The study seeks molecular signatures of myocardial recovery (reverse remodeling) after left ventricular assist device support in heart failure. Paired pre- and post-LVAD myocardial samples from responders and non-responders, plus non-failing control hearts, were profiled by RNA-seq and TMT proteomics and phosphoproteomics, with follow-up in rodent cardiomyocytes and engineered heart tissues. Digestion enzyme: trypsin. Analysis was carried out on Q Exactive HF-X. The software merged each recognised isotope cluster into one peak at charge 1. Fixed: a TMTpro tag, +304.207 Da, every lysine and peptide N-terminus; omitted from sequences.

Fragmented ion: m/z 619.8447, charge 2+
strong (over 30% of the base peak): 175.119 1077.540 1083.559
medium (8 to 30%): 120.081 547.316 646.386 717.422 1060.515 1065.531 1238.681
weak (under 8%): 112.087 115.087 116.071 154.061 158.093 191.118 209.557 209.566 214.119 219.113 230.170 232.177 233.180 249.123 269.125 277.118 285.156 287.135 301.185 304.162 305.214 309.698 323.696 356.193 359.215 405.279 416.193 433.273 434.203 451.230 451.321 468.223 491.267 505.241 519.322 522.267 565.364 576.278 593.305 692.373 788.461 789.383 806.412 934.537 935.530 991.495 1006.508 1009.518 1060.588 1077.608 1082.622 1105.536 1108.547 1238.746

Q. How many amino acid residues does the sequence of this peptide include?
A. The peptide has 8 residues.

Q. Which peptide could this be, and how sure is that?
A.
  QNVAAFER: 99%

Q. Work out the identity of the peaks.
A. 175.119 y1; 1238.681 precursor; 547.316 b2; 120.081 imm(F); 717.422 b4; 646.386 b3; 788.461 b5; 305.214 cleaved tag; 806.412 y7; 433.273 b1; 593.305 y5; 158.093 y1-17; 112.087 imm(R-17); 434.203 y3-17; 522.267 y4; 287.135 y2-17; 451.230 y3; 692.373 y6; 789.383 y7-17; 285.156 NVA internal; 304.162 y2; 935.530 b6; 356.193 NVAA internal; 405.279 a1; 505.241 y4-17; 519.322 a2; 576.278 y5-17